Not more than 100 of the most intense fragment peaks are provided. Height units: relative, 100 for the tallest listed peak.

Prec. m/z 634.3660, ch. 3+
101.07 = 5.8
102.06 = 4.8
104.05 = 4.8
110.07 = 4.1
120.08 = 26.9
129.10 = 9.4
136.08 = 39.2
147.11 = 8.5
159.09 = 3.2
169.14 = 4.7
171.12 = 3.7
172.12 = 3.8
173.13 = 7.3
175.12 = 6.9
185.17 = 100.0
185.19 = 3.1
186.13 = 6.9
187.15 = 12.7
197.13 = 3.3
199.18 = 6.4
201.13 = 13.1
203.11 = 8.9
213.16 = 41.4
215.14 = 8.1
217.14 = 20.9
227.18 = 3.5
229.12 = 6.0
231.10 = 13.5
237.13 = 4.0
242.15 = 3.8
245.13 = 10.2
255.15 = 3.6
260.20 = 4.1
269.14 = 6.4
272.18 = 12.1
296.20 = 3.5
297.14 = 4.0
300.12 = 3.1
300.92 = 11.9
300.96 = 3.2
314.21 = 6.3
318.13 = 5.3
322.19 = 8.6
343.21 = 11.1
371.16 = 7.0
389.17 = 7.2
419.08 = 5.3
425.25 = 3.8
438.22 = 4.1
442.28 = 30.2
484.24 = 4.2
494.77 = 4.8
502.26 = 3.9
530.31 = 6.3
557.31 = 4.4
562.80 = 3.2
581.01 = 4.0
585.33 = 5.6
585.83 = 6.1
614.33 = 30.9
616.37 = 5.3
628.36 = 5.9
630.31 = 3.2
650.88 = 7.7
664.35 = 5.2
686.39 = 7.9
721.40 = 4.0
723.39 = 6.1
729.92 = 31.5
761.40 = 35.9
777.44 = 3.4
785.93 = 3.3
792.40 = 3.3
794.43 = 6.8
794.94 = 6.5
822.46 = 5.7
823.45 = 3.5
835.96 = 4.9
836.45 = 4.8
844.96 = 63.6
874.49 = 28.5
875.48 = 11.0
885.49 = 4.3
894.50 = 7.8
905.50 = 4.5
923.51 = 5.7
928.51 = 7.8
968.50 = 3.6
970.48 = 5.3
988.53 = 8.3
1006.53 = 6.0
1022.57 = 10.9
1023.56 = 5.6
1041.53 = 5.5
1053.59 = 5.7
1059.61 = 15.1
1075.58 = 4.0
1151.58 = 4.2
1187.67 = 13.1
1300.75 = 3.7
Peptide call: IVTESALQK[Carbamidomethyl]LFGDVAPR - 90%
PTMs: carbamidomethylation on K9
Formula: C85H141N23O26
Cleavages seen: 15 of 16
Source protein: Large ribosomal subunit protein bL17 (rplQ, A0A2R7ZTY5)
Location: 80-96
Stretches of unproven order: S5-A6
Peak identities:
a2: 185.17
y15++: 844.96
b2: 213.16
y7: 761.40
y13++: 729.92
y6: 614.33
y4: 442.28
y8: 874.49
imm F: 120.08
y9: 1059.61
TE internal: 231.10
y10: 1187.67
VT internal: 201.13
y2: 272.18
y3: 343.21
TE-CO internal: 203.11
y16++: 894.50
y11++: 650.88
VT-CO internal: 173.13
TESA internal: 389.17
y1: 175.12
y14++: 794.43
b3: 314.21
y9++: 530.31
y10-NH3++: 585.83
prec-H2O+++: 628.36
imm Q: 101.07
y10-H2O++: 585.33
TES internal: 318.13
y15-H2O++: 835.96
y15-NH3++: 836.45
imm E: 102.06
y5: 557.31
y16-H2O++: 885.49
y13-NH3++: 721.40
b4-H2O: 425.25
LQ internal: 242.15
VA internal: 171.12
y11: 1300.75
y2-NH3: 255.15
b3-H2O: 296.20
TES-H2O internal: 300.12

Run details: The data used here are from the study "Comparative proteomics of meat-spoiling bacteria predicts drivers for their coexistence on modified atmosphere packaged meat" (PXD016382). The sample: material: bacterial cells; medium: meat simulation medium; time: exponential growth phase. The proteins had been digested by trypsin. Spectra were acquired by HCD fragmentation; the instrument was Q Exactive HF-X.